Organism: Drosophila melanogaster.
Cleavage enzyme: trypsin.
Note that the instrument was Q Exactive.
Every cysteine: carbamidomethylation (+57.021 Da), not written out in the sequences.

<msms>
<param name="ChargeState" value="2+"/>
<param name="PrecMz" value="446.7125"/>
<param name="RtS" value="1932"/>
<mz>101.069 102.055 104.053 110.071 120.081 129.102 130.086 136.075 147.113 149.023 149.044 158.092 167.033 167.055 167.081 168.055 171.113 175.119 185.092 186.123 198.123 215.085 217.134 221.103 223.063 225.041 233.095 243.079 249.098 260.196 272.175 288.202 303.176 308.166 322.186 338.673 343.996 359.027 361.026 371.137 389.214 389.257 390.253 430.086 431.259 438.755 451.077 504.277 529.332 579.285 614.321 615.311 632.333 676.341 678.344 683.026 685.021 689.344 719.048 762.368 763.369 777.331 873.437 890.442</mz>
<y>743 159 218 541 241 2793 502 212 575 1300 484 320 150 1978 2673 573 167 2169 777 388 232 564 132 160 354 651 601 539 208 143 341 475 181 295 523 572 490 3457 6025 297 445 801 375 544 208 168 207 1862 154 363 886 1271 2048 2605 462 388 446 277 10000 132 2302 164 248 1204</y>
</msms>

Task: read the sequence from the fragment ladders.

In neutral form, the 2+ precursor at m/z 446.7125 has a mass of 891.410 Da.

y series read C-terminus first; origin at water plus a proton (19.018):
y1 175.119: +156.101 = R
y2 288.202: +113.083 = L/I
y4 504.277: +216.075 = a gap consistent with D + T, or E + S
y5 632.333: +128.056 = Q
y6 763.369: +131.036 = M
Gap from the last y ion to MH+: 129.05 = E

Sequence with mass gaps: EMQ[216.075]LR. Read L as L or I.

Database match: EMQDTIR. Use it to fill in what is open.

- DT: calculated 216.075, observed 216.075
The peptide's calculated mass is 891.412 Da.

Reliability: near certain
Marked peaks:
m/z 101.07: immonium Q
m/z 102.06: a1
m/z 104.05: immonium M
m/z 158.09: y1-NH3
m/z 175.12: y1
m/z 233.10: a2
m/z 243.08: b2-H2O
m/z 288.20: y2
m/z 371.14: b3-H2O
m/z 504.28: y4
m/z 614.32: y5-H2O
m/z 615.31: y5-NH3
m/z 632.33: y5
m/z 763.37: y6